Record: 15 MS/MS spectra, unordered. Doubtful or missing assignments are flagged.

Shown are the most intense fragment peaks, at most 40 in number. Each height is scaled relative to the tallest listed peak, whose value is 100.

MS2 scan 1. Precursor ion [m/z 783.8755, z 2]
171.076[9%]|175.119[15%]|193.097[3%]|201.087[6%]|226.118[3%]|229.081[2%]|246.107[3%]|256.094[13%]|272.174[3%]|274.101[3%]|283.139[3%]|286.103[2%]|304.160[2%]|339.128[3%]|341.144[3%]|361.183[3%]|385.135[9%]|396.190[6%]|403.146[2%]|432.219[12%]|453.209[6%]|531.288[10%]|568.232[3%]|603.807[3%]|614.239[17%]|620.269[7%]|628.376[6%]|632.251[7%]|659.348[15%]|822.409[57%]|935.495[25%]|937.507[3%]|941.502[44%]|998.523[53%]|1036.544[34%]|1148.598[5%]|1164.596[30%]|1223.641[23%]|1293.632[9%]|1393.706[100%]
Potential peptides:
* [Carbamidomethyl]-DTEQTLYQVQER (more likely than not, 70%)
Neutral mass: 1565.736 Da
Peak assignments:
y(1)	175.12
a(2)	246.11
b(2)-H2O	256.09
b(2)	274.10
y(2)	304.16
b(3)-H2O	385.14
b(3)	403.15
y(3)	432.22
y(4)	531.29
b(5)-H2O	614.24
b(5)	632.25
y(5)	659.35
y(6)	822.41
y(7)	935.50
y(8)	1036.54
y(9)	1164.60
y(10)	1293.63

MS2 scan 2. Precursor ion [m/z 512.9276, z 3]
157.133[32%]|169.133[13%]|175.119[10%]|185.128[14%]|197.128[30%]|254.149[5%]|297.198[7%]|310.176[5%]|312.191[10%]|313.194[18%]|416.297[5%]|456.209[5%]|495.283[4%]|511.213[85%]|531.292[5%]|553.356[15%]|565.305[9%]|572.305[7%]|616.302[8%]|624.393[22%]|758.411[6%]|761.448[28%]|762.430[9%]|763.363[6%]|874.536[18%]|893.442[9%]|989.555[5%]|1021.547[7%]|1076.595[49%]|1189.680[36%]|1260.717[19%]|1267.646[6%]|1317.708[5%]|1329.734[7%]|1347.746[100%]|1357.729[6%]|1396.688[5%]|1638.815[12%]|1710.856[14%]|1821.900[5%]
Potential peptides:
* SRK[Formyl]ESYSVYVYK (less likely, 20%)
* S[Formyl]RKESYSVYVYK (less likely, 10%)
* SRKES[Formyl]YSVYVYK (less likely, 10%)
Neutral mass: 1535.761 Da
Peak assignments (first sequence):
y(2)	310.18
y(4)	572.31
b(5)	616.30
y(6)	758.41

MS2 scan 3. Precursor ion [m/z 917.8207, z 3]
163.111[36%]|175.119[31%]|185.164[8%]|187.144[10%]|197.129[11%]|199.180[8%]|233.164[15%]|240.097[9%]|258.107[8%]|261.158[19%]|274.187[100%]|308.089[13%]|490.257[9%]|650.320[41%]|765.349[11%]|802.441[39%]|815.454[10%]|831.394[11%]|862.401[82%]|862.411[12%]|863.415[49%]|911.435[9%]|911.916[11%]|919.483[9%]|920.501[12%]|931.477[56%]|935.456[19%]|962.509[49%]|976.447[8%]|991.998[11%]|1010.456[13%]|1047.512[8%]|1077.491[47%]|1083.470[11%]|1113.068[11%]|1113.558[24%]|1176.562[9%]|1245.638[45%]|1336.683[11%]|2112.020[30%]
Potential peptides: none found
Neutral mass: 2750.440 Da

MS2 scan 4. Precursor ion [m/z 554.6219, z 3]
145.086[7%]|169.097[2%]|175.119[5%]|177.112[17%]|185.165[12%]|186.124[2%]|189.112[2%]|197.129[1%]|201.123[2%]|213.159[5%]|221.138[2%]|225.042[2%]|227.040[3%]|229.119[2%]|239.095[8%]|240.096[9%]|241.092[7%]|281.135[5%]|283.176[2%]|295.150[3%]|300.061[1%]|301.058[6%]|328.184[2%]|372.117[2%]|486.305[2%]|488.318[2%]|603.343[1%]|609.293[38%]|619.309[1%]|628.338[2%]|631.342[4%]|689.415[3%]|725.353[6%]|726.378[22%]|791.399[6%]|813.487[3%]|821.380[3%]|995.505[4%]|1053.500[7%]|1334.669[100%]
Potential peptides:
* VLDPAIPIPDPYSSR with a sodium ion in place of a proton (+21.982 Da); the site is not settled (about even, 40%)
Neutral mass: 1660.844 Da
Peak assignments:
int. PA	169.10
y(1)	175.12
a(2)	185.17
int. LD-CO	201.12
b(2)	213.16
int. LD	229.12
b(3)	328.18
y(5)	609.29
y(11)++	619.31
y(13)++	725.35
y(9)	1053.50
y(12)	1334.67

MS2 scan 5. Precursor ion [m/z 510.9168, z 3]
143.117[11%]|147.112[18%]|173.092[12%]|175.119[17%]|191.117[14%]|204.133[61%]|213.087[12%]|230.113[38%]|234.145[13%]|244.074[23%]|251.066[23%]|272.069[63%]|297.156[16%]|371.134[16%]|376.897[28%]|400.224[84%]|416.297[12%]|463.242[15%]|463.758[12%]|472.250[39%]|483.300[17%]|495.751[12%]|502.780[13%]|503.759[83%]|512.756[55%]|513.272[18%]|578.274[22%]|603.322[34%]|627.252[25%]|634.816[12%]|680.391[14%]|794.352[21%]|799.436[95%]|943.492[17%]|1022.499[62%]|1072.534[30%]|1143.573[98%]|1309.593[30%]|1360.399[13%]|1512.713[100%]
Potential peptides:
* QC[Carbamidomethyl]VAEGSPQRVN[Deamidated]GK (highly likely, 90%)
Mods: carbamidomethylation on C2 and deamidation on N12
Monoisotopic mass: 1529.7256 Da
Backbone bonds with an ion: 6 of 13
Taxon: Homo sapiens
Neutral mass: 1529.729 Da
Stretches of unproven order: Q1-V3, G6-S7, P8-N12
Peak assignments:
y(1)	147.11
y(2)	204.13
b(2)-NH3	272.07
b(3)-NH3	371.13
y(7)++	400.22
y(9)-H2O++	463.24
y(9)++	472.25
b(6)-H2O	627.25
y(7)	799.44
y(9)	943.49
y(10)	1072.53
y(11)	1143.57
b(12)-H2O	1309.59

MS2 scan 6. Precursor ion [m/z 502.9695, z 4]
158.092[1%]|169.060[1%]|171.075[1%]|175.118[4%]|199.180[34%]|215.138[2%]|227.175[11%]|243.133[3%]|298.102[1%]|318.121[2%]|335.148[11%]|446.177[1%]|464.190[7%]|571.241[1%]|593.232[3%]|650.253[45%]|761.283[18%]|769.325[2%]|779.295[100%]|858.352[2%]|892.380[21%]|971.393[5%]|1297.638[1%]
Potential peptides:
* EGHAGFP[Oxidation]GVP[Oxidation]GP[Oxidation]P[Oxidation]GHSC[Carbamidomethyl]ER (less likely, 35%)
Neutral mass: 2007.849 Da
Peak assignments:
y(1)-NH3	158.09
b(2)-H2O	169.06
y(1)	175.12
y(3)-H2O	446.18
y(3)	464.19
y(10)++	571.24
b(8)	769.33
y(7)	858.35
y(8)	971.39

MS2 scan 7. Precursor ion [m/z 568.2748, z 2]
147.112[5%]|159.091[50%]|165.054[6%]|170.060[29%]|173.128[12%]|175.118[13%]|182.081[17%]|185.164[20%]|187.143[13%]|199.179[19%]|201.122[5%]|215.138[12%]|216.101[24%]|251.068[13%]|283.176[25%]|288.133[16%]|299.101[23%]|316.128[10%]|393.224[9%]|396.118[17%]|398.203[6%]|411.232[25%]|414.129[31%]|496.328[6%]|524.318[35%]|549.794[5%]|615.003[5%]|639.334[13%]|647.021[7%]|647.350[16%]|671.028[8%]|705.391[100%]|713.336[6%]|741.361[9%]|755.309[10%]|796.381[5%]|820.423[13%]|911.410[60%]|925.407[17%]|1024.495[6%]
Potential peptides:
* WEDPGKQLY (almost certain, 99%)
Mods: none
Monoisotopic mass: 1134.5346 Da
Backbone bonds with an ion: 3 of 8
Taxon: Homo sapiens
Neutral mass: 1134.535 Da
Stretches of unproven order: W1-E2, P4-L8
Peak assignments:
Imm-W	159.09
y(1)	182.08
int. PGK	283.18
a(2)	288.13
b(2)	316.13
int. DPGK	398.20
int. PGKQ	411.23
int. PGKQL	524.32
y(6)	705.39
y(7)	820.42

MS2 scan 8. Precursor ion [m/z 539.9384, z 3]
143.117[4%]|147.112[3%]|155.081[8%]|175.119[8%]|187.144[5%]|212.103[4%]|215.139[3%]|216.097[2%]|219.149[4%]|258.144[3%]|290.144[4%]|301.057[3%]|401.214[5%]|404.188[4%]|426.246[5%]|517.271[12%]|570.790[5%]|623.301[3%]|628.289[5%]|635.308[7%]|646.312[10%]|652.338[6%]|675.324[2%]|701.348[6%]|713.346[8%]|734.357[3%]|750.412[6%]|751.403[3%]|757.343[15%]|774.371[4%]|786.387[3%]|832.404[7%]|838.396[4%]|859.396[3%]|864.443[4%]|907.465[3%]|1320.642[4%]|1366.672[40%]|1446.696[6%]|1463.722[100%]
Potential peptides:
* GPPPELQPQPEGPPR with a sodium ion in place of a proton (+21.982 Da) (unlocalised) (highly likely, 90%)
Taxon: Homo sapiens
Neutral mass: 1616.793 Da
Peak assignments:
b(2)	155.08
y(1)	175.12
y(4)	426.25
y(11)++	635.31
y(6)	652.34
y(12)-NH3++	675.32
b(8)	838.40
y(12)	1366.67
y(13)-NH3	1446.70
y(13)	1463.72

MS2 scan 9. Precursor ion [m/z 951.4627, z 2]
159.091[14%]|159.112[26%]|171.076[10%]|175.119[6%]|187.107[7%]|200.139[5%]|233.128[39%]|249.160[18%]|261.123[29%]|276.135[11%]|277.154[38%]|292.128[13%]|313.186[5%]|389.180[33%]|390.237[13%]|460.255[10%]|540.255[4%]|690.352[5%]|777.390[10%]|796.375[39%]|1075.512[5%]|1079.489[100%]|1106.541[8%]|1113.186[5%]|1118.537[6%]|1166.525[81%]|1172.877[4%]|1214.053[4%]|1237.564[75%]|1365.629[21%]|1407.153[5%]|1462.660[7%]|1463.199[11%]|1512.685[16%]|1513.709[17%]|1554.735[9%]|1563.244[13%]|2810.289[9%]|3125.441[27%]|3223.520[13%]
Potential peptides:
* LYIFQASPADAGQYVCR (almost certain, 99%)
Mods: none
Monoisotopic mass: 1900.9142 Da
Backbone bonds with an ion: 9 of 16
Taxon: Homo sapiens
Neutral mass: 1900.911 Da
Stretches of unproven order: L1-Y2, P8-D10, A11-Q13, Y14-C16
Peak assignments:
y(1)	175.12
a(2)	249.16
int. FQ	276.14
b(2)	277.15
int. QY	292.13
b(3)	390.24
int. IFQA	460.26
y(4)	540.26
y(7)	796.38
y(10)	1079.49
b(10)	1106.54
y(11)	1166.53
y(12)	1237.56
y(13)	1365.63
y(14)	1512.69

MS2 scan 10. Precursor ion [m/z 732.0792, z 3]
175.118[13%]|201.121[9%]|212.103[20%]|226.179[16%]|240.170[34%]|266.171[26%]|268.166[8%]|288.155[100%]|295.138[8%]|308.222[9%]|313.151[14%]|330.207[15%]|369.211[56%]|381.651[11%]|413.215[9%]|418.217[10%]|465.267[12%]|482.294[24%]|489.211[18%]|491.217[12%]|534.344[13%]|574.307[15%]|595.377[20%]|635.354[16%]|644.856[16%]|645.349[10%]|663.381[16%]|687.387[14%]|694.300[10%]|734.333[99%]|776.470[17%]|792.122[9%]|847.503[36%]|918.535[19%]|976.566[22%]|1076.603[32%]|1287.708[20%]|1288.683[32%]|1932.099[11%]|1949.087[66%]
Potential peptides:
* [Delta:H(2)C(2)]-QLTLLGGPTPNTGAALEFVLR (highly likely, 90%)
Mods: an acetaldehyde adduct on the N-terminus
Monoisotopic mass: 2193.2158 Da
Backbone bonds with an ion: 12 of 20
Taxon: Homo sapiens
Neutral mass: 2193.216 Da
Stretches of unproven order: Q1-L2, G6-T9, P10-N11, T12-G13, F18-L20
Peak assignments:
y(1)	175.12
int. GGP	212.10
a(2)	240.17
b(2)	268.17
int. TPN-H2O	295.14
int. TPN	313.15
b(3)	369.21
b(4)-NH3	465.27
b(4)	482.29
y(4)	534.34
b(5)	595.38
y(12)-H2O++	635.35
y(5)	663.38
y(6)	776.47
y(7)	847.50
y(8)	918.54
y(10)	1076.60
y(12)	1287.71

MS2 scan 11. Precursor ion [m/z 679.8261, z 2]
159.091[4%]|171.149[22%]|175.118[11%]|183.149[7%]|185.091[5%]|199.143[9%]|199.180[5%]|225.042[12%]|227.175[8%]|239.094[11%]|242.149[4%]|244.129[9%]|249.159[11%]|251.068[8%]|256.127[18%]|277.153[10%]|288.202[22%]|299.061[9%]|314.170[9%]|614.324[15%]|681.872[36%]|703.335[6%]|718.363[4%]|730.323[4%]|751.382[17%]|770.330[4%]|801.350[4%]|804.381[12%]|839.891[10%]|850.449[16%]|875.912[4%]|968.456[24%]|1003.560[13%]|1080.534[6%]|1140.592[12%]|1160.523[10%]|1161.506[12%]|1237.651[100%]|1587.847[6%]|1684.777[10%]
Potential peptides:
* VVDLMAHMASK[Formyl]E (about even, 40%)
Neutral mass: 1357.638 Da
Peak assignments:
a(2)	171.15
b(2)	199.14
b(3)	314.17
y(6)	730.32
y(7)	801.35
b(9)	968.46
y(10)	1160.52

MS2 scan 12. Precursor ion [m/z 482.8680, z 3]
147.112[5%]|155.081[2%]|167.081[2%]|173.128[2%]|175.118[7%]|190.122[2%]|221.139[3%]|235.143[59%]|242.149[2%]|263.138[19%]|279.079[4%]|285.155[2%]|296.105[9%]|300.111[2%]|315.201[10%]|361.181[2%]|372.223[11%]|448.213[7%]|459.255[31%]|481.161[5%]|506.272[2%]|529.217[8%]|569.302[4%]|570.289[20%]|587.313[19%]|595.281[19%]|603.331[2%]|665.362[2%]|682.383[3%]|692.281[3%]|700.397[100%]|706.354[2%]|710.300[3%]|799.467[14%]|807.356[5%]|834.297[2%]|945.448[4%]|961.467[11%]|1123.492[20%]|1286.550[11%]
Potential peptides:
* C[Carbamidomethyl]YC[Carbamidomethyl]RPN[Deamidated]FSGER (almost certain, 98%)
Mods: carbamidomethylation on C1, carbamidomethylation on C3 and deamidation on N6
Monoisotopic mass: 1445.5816 Da
Backbone bonds with an ion: 8 of 10
Taxon: Homo sapiens
Neutral mass: 1445.582 Da
Stretches of unproven order: C3-R4, G9-E10
Peak assignments:
y(1)	175.12
a(2)	296.11
y(3)	361.18
y(4)	448.21
int. C[Carbamidomethyl]RPN[Deamidated]	529.22
y(5)	595.28
y(6)	710.30
y(7)	807.36
b(6)-H2O	834.30
y(8)-H2O	945.45
y(9)	1123.49
y(10)	1286.55

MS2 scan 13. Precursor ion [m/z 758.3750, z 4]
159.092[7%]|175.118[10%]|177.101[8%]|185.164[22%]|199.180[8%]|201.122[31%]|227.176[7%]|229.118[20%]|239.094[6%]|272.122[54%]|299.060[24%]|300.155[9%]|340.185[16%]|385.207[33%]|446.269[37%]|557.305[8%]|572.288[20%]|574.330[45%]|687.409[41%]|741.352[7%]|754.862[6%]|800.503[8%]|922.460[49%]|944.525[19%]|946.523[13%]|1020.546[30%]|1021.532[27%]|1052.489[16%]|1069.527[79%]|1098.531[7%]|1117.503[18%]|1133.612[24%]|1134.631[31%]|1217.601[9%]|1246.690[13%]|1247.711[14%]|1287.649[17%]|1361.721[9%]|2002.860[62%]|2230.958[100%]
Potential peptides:
* C[Carbamidomethyl]DRNLVWN[Deamidated]AGALHYSDEVEIIQGLTR (about even, 40%)
* C[Carbamidomethyl]DR[Deamidated]NLVWNAGALHYSDEVEIIQGLTR (less likely, 25%)
* C[Carbamidomethyl]DRN[Deamidated]LVWNAGALHYSDEVEIIQGLTR (less likely, 20%)
Taxon: Homo sapiens
Neutral mass: 3029.471 Da
Peak assignments (first sequence):
Imm-W	159.09
y(1)	175.12
y(4)	446.27
y(5)-NH3	557.31
y(5)	574.33
y(6)	687.41
b(13)++	754.86
y(7)	800.50
b(17)	2002.86
b(19)	2230.96

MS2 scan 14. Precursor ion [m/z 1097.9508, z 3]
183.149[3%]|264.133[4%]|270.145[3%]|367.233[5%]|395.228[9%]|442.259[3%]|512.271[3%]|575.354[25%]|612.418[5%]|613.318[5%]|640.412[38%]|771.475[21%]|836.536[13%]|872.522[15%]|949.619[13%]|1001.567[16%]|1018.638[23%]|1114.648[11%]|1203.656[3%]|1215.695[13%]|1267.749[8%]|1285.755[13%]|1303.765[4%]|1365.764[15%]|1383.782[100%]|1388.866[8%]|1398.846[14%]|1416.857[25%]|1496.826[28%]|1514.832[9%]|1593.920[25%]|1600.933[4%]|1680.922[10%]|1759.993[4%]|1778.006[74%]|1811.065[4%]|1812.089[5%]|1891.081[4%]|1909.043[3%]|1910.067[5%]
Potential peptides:
* RLGSLLPVLS[Phospho]PTSLPSPLPATLETPVPAFLK (highly likely, 90%)
Mods: phosphorylation on S10
Monoisotopic mass: 3290.8295 Da
Backbone bonds with an ion: 13 of 30
Taxon: Homo sapiens
Neutral mass: 3290.831 Da
Stretches of unproven order: R1-L6, P7-V8, S10-S13, P15-S16, P17-L18, P19-A20, P25-V26, P27-K31
Peak assignments:
int. PAT	270.15
int. LPSP	395.23
int. PATLE	512.27
y(5)	575.35
a(6)	612.42
int. PATLET	613.32
b(6)	640.41
y(7)	771.48
b(8)	836.54
y(8)	872.52
b(9)	949.62
y(9)	1001.57
b(10)-H3PO4	1018.64
y(10)	1114.65
y(11)	1215.70
b(13)-H3PO4	1303.77
y(13)-H2O	1365.76
y(13)	1383.78
b(14)-H3PO4	1416.86
b(14)-H2O	1496.83
b(14)	1514.83
y(15)	1593.92
b(16)-H3PO4	1600.93
y(17)-H2O	1759.99
y(17)	1778.01
b(18)-H3PO4	1811.07
y(18)	1891.08
b(18)	1909.04

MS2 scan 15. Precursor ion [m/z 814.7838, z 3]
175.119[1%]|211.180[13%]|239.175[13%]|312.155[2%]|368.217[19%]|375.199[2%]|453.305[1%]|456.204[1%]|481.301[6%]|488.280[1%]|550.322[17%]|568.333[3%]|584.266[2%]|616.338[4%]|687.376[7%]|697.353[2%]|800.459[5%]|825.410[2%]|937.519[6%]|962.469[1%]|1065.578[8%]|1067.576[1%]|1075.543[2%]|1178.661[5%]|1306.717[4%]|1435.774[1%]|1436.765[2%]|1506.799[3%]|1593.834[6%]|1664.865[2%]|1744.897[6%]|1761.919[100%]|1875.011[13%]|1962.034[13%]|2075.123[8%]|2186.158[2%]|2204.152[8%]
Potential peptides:
* [Delta:H(2)C(2)]-VLELSIPASAEQIQHLAGAIAER (highly likely, 85%)
Mods: an acetaldehyde adduct on the N-terminus
Monoisotopic mass: 2441.3278 Da
Backbone bonds with an ion: 19 of 22
Taxon: Homo sapiens
Neutral mass: 2441.330 Da
Stretches of unproven order: V1-L2, G18-A19, A21-E22
Peak assignments:
y(1)	175.12
a(2)	211.18
b(2)	239.18
b(3)	368.22
y(3)	375.20
a(4)	453.31
int. PASAE	456.20
b(4)	481.30
y(4)	488.28
b(5)-H2O	550.32
b(5)	568.33
int. PASAEQ	584.27
y(6)	616.34
y(7)	687.38
y(8)	800.46
y(9)	937.52
y(10)	1065.58
y(11)	1178.66
y(12)	1306.72
y(13)	1435.77
y(13) isotope	1436.77
y(14)	1506.80
y(15)	1593.83
y(16)	1664.87
y(17)-NH3	1744.90
y(17)	1761.92
y(18)	1875.01
y(19)	1962.03
y(20)	2075.12
y(21)-H2O	2186.16
y(21)	2204.15

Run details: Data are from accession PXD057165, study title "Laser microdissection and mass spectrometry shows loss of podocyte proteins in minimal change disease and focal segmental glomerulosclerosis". The sample was obtained from Homo sapiens. Proteins were digested with trypsin. Which instrument? Q Exactive.